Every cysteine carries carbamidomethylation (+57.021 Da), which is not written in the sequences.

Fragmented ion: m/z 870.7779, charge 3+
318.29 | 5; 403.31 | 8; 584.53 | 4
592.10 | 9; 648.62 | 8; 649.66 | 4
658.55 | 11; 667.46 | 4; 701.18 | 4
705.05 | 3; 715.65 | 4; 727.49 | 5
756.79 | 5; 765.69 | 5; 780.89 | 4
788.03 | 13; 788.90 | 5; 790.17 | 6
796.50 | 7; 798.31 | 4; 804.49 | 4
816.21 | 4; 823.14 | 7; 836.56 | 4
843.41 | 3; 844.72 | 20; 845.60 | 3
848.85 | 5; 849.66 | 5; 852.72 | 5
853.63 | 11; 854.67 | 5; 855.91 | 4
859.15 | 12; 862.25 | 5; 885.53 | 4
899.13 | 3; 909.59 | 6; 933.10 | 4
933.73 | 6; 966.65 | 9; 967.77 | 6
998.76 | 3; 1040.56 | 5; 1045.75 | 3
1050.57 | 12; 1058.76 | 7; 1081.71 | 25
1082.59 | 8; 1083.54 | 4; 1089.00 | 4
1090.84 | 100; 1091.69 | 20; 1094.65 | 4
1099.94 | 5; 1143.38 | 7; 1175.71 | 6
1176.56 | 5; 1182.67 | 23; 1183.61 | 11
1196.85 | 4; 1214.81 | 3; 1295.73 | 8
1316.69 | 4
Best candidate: LFGIPM(ox)GIKDNIITN(deam)GLETTCASK - 90% or LFGIP(ox)MGIKDNIITN(deam)GLETTCASK - 5%
The peaks do not settle the modification site.
PTMs: oxidation on M6 and deamidation on N15
Monoisotopic mass: 2609.3081 Da
Mass error: +1.5 ppm
Bond coverage: 11 of 23
Source protein: Glutamyl-tRNA(Gln) amidotransferase subunit A (gatA, A6QIC8)
Position in protein: 71-94
Neutral mass: 2609.312 Da
Annotation (top candidate):
318.29 | 5 "b3"; 403.31 | 8 "a4"; 584.53 | 4 "?"
592.10 | 9 "y11++"; 648.62 | 8 "y12++"; 649.66 | 4 "?"
658.55 | 11 "b12++"; 667.46 | 4 "y6"; 701.18 | 4 "?"
705.05 | 3 "y13++"; 715.65 | 4 "?"; 727.49 | 5 "?"
756.79 | 5 "?"; 765.69 | 5 "b14++"; 780.89 | 4 "?"
788.03 | 13 "?"; 788.90 | 5 "?"; 790.17 | 6 "?"
796.50 | 7 "y7"; 798.31 | 4 "?"; 804.49 | 4 "?"
816.21 | 4 "?"; 823.14 | 7 "b15++"; 836.56 | 4 "?"
843.41 | 3 "?"; 844.72 | 20 "?"; 845.60 | 3 "?"
848.85 | 5 "?"; 849.66 | 5 "?"; 852.72 | 5 "?"
853.63 | 11 "?"; 854.67 | 5 "?"; 855.91 | 4 "?"
859.15 | 12 "?"; 862.25 | 5 "?"; 885.53 | 4 "?"
899.13 | 3 "?"; 909.59 | 6 "y8"; 933.10 | 4 "?"
933.73 | 6 "?"; 966.65 | 9 "y9"; 967.77 | 6 "y9 13C"
998.76 | 3 "?"; 1040.56 | 5 "?"; 1045.75 | 3 "?"
1050.57 | 12 "?"; 1058.76 | 7 "?"; 1081.71 | 25 "y10 or y20-H2O++"
1082.59 | 8 "?"; 1083.54 | 4 "?"; 1089.00 | 4 "?"
1090.84 | 100 "y20++"; 1091.69 | 20 "?"; 1094.65 | 4 "?"
1099.94 | 5 "?"; 1143.38 | 7 "?"; 1175.71 | 6 "y22++"
1176.56 | 5 "?"; 1182.67 | 23 "y11"; 1183.61 | 11 "y11 13C"
1196.85 | 4 "?"; 1214.81 | 3 "?"; 1295.73 | 8 "y12"
1316.69 | 4 "?"

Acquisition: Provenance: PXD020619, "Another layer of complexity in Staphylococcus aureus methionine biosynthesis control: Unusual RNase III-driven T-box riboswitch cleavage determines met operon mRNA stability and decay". The biological material was derived from Staphylococcus aureus subsp. aureus str. Newman. Conditions of this sample: strain: Newman; material: cells; medium: chemically defined medium without methionine; treatment: methionine addition after methionine deprivation; dose: 10 mM methionine; time: 60 min after methionine addition; method: Orbitrap Elite, label-free. Peptides were produced with trypsin as the protease. Fragmentation = CID. Fragment masses are of low resolution, good to about 0.5 m/z.